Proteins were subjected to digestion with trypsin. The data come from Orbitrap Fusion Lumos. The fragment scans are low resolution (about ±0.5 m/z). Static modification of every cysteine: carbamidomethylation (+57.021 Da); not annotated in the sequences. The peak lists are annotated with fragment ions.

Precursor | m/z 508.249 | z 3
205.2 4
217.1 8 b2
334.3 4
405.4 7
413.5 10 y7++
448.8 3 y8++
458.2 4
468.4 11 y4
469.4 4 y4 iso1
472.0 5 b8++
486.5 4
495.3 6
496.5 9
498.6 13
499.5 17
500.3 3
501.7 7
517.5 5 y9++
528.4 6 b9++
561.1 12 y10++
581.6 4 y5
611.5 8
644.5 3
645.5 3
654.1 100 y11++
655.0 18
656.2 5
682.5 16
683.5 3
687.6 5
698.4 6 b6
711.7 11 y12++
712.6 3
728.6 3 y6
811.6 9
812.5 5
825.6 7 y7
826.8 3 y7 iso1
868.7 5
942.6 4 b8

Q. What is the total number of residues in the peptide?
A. 13 residues long.

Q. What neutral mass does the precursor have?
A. The value is 1521.725 Da, the product of (m/z − 1.00728) and 3.

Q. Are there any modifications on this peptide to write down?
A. No, there is none to report.

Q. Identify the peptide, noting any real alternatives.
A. TDWSHAPFIASYK
Confidence: 99%